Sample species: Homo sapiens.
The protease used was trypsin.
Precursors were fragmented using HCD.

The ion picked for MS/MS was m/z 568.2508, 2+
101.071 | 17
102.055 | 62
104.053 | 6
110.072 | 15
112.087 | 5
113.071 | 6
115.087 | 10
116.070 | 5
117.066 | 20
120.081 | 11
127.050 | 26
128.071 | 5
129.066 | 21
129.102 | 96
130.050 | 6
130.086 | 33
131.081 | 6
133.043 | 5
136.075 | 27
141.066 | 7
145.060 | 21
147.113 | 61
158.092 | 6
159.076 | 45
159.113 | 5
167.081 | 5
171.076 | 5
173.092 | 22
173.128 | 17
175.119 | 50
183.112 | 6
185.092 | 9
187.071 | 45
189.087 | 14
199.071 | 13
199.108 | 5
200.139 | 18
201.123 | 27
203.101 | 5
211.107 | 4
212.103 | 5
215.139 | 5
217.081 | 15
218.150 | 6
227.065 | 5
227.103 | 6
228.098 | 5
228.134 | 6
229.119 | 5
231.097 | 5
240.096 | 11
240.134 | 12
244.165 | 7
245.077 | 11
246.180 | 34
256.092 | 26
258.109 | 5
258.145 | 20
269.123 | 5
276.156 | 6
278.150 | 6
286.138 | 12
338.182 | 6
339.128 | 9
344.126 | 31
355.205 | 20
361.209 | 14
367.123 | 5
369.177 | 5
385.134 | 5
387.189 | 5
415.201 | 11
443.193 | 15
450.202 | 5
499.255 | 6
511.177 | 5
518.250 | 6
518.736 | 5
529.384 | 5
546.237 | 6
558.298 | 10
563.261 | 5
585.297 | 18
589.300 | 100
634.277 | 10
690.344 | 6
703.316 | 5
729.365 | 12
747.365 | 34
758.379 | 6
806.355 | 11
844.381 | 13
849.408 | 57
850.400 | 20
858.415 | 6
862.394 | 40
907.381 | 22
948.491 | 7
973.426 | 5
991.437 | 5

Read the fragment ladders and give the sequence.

Precursor: m/z 568.2508; charge: 2+; neutral mass: 1134.487 Da.

y ladder, starting at 19.018 for water plus a proton, read from the C-terminus:
y1 147.113: +128.095 = K
y2 246.180: +99.067 = V
y3 361.209: +115.029 = D
y5 589.300: +228.091 = a gap that fits M + P, or N + N (order open)
y6 690.344: +101.044 = T
y7 747.365: +57.021 = G
y8 862.394: +115.029 = tentatively D
y9 991.437: +129.043 = E
From the last y ion to the intact peptide (MH+): 144.06 = a gap that fits G + S (order open)

These steps get as far as <144.06>E<115.029>GT<228.091>DVK, leaving the gaps open.

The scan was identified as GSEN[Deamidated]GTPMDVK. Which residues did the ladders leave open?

144.06: GS, 144.053 by calculation
115.029: N[Deamidated], 115.027 by calculation
228.091: PM, 228.093 by calculation
Total: 1134.486 Da calculated, 1134.487 Da from the precursor.

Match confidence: 0.99
Peak annotations:
147.113,y1+
246.180,y2+
361.209,y3+
589.300,y5+
690.344,y6+
747.365,y7+
862.394,y8+
991.437,y9+
145.060,b2+
129.102,y1-H2O+
130.086,y1-NH3+
729.365,y7-H2O+
844.381,y8-H2O+
973.426,y9-H2O+
127.050,b2-H2O+
256.092,b3-H2O+
117.066,a2+
344.126,internal PMD
443.193,internal PMDV
102.055,Imm-E
104.053,Imm-M